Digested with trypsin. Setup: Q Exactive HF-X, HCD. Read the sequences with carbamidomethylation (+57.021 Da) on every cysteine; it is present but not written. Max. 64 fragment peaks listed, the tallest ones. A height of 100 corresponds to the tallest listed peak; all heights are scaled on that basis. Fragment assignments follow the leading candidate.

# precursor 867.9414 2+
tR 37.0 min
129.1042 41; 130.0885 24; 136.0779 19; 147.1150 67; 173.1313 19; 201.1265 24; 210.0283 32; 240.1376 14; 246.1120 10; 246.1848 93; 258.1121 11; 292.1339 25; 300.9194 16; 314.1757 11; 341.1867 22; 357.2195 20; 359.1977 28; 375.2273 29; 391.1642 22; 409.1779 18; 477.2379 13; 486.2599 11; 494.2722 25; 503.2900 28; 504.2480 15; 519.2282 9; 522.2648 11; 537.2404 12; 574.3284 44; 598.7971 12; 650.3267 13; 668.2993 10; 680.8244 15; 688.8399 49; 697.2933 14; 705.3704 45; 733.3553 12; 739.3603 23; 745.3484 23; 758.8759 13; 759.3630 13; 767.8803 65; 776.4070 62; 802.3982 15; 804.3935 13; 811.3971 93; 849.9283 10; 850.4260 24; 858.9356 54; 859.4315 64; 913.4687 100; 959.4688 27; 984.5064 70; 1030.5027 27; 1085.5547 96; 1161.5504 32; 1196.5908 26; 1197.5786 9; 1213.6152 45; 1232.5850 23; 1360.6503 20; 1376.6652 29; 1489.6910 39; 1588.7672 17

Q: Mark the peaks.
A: 147.1150: y1 +K, 246.1848: y2 +V, 375.2273: y3 +E, 503.2900: y4 +Q, 574.3284: y5 +A, 705.3704: y6 +M, 776.4070: y7 +A, 913.4687: y8 +H, 984.5064: y9 +A, 1085.5547: y10 +T, 1213.6152: y11 +Q, 1376.6652: y12 +Y, 688.8399: y12²⁺, 739.3603: y13²⁺ +T, 767.8803: y14²⁺ +G, 811.3971: y15²⁺ +S, 201.1265: b2 +IS, 359.1977: b4 +GT, 522.2648: b5 +Y, 650.3267: b6 +Q, 959.4688: b9 +TAH, 1030.5027: b10 +A, 1161.5504: b11 +M, 1232.5850: b12 +A, 1360.6503: b13 +Q, 680.8244: b13²⁺, 1489.6910: b14 +E, 745.3484: b14²⁺, 1588.7672: b15 +V, 129.1042: y1-H2O, 130.0885: y1-NH3, 357.2195: y3-H2O, 486.2599: y4-NH3, 1196.5908: y11-NH3, 598.7971: y11-NH3²⁺, 758.8759: y14-H2O²⁺, 759.3630: y14-NH3²⁺, 802.3982: y15-H2O²⁺, 240.1376: b3-H2O, 341.1867: b4-H2O, 504.2480: b5-H2O, 733.3553: b7-H2O, 804.3935: b8-H2O, 173.1313: a2, 858.9356: precursor-H2O²⁺, 859.4315: precursor-NH3²⁺, 246.1120: internal SGT, 258.1121: internal QE, 292.1339: internal YQ, 409.1779: internal SGTY, 136.0779: immonium Y

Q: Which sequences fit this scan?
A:
  ISGTYQTAHAMAQEVK (very strong, 99%)